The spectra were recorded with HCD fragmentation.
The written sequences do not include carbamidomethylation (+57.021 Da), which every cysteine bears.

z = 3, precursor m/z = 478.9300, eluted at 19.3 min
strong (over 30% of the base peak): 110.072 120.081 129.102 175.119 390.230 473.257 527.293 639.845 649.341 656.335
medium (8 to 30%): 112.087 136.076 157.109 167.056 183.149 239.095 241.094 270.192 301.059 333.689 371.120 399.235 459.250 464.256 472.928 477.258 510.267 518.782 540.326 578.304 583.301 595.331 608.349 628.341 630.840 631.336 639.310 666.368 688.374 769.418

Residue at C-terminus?
R, arginine.

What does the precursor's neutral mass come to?
The neutral mass is 1433.768 Da, from (m/z − 1.00728) × 3.

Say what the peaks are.
175.119 y1
595.331 y4
666.368 y5
333.689 y5²⁺
390.230 y6²⁺
518.782 y8²⁺
583.301 y9²⁺
639.845 y10²⁺
270.192 b2
399.235 b3
527.293 b4
656.335 b5
769.418 b6
630.840 b10²⁺
157.109 y1-H2O
477.258 y3-NH3
578.304 y4-NH3
649.341 y5-NH3
631.336 y10-NH3²⁺
510.267 b4-NH3
639.310 b5-NH3
628.341 a5
472.928 prec-H2O³⁺
473.257 prec-NH3³⁺
112.087 R-NH3 immonium
136.076 Y immonium

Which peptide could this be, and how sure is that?
RLEQEIATYRR
Certainty: high

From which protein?
Keratin, type I cytoskeletal 20 (KRT20, P35900), residues 362 to 372 (shared; other genes: 3).

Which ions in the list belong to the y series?
y1, y4, y5, y6, y8, y9 and y10.